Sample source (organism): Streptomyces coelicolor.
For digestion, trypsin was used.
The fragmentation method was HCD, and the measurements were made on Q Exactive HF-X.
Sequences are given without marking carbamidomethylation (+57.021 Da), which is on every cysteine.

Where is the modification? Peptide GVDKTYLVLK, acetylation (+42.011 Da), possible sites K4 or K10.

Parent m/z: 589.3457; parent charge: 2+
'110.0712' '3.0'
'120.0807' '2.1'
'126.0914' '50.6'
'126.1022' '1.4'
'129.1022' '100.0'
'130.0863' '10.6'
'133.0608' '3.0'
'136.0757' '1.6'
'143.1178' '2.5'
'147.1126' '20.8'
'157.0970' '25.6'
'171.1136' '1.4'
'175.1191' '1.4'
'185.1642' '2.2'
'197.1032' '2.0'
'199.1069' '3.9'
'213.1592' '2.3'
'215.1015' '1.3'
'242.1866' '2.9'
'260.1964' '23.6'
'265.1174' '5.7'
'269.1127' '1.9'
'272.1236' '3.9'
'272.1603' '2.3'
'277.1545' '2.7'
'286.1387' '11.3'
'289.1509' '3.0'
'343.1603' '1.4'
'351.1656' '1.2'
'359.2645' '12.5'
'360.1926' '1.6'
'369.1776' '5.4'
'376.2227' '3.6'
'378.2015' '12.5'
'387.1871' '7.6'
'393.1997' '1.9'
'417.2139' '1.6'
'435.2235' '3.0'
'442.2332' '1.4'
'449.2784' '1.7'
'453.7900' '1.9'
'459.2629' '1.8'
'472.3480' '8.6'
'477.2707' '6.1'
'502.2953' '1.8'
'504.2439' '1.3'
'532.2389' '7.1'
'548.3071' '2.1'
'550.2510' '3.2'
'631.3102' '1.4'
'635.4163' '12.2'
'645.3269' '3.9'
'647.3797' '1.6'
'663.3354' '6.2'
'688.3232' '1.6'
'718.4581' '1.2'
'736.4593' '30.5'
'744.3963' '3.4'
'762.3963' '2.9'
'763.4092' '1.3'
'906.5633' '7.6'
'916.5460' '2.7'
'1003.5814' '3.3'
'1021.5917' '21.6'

The ions y1 at 147.1126, y2 at 260.1964 and y6 at 736.4593 fit K4 and not K10. The modified residue is K4: GVDK(ac)TYLVLK.

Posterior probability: 0.99
Labelled peaks: {"a2": 129.1022, "immonium K(ac)-NH3": 126.0914, "y6": 736.4593, "b2": 157.0970, "y2": 260.1964, "y8": 1021.5917, "y1": 147.1126, "y3": 359.2645, "internal TYL": 378.2015, "y5": 635.4163, "internal DK(ac)": 286.1387, "y1-NH3": 130.0863, "y4": 472.3480, "internal DK(ac)T": 387.1871, "y7": 906.5633, "internal TYLV": 477.2707, "internal TY": 265.1174, "internal DK(ac)T-H2O": 369.1776, "b3": 272.1236, "internal YLV": 376.2227, "y8-H2O": 1003.5814, "internal DK(ac)TY": 550.2510, "internal K(ac)TY": 435.2235, "y2-H2O": 242.1866, "internal YL": 277.1545, "immonium K(ac)": 143.1178, "internal K(ac)T": 272.1603, "internal LV": 213.1592, "internal LV-CO": 185.1642, "internal K(ac)TYL": 548.3071, "y7^2": 453.7900, "y8-H2O^2": 502.2953, "internal K(ac)TY-H2O": 417.2139, "internal TYL-H2O": 360.1926, "immonium Y": 136.0757, "b6-H2O": 688.3232, "b4": 442.2332, "internal VD": 215.1015}